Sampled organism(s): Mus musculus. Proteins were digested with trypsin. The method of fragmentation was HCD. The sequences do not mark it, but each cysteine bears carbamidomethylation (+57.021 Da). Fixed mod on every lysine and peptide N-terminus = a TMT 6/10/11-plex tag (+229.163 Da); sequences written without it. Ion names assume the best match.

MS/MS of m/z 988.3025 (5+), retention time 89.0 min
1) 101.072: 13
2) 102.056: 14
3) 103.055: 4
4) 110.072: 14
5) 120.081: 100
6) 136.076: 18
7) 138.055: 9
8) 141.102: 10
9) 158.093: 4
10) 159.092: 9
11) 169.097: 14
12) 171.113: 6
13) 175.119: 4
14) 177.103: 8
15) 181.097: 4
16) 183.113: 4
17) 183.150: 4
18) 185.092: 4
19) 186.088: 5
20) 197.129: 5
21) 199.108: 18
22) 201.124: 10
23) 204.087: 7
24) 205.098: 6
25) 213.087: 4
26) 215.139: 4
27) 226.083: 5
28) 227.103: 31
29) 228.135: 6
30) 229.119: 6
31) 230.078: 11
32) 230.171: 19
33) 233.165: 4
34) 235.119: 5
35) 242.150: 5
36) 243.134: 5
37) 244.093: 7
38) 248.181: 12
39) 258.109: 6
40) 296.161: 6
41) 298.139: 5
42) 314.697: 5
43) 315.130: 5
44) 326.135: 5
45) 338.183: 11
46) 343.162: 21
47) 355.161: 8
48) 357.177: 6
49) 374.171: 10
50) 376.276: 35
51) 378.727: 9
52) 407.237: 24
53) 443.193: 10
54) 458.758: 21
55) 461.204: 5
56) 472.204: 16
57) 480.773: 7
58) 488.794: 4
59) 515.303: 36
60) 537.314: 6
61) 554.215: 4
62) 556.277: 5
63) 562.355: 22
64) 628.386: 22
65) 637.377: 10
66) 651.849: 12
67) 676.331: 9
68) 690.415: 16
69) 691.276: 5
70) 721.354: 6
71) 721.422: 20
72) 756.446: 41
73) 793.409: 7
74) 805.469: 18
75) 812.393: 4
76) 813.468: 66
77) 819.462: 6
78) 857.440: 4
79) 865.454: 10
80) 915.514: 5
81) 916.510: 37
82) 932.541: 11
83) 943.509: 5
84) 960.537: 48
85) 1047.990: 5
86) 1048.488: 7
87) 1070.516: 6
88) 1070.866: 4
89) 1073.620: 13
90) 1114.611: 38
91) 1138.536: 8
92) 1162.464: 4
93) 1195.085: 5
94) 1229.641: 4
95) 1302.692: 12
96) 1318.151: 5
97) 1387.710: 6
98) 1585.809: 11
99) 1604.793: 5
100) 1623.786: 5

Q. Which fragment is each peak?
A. y1 +K 376.276, y2 +W 562.355, y3 +Q 690.415, y4 +E 819.462, y5 +P 916.510, y5²⁺ 458.758, y7 +PT 1114.611, y8 +D 1229.641, y10 +GT 1387.710, y12 +PT 1585.809, y12²⁺ 793.409, y18²⁺ 1138.536, y19²⁺ +L 1195.085, y21²⁺ +FV 1318.151, y26²⁺ 1604.793, b3 +GLD 515.303, b4 +L 628.386, b5 +Q 756.446, b6 +G 813.468, b7 +F 960.537, b8 +L 1073.620, b10 +ND 1302.692, b7-NH3 943.509, a7 932.541, internal AP-CO 141.102, internal QG-CO 158.093, internal AP 169.097, internal PT-CO 171.113, internal GF-CO 177.103, internal PT-H2O 181.097, internal SI-H2O 183.113, internal DP-CO 185.092, internal QG 186.088, internal PT 199.108, internal SI 201.124, internal GF 205.098, internal DP 213.087, internal LE-CO 215.139, internal EN-H2O 226.083, internal PE 227.103, internal LN 228.135, internal LD 229.119, internal ND 230.078, internal LQ 242.150, internal LE 243.134, internal EN 244.093, internal EQ 258.109, internal PTP 296.161, internal APE 298.139, internal ENA 315.130, internal LND 343.162, internal PEQ 355.161, internal DLQ 357.177, internal PEF 374.171, internal PEFS 461.204, internal NDLE 472.204, internal PEFSIF 721.354, Q immonium 101.072, E immonium 102.056, H immonium 110.072, F immonium 120.081, W immonium 159.092, cleaved tag 230.171

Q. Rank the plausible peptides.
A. GLDLQGFLNDLENAPEFSIFVLHACAHNPTGTDPTPEQWK - secure

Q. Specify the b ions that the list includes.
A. b3, b4, b5, b6, b7, b8 and b10.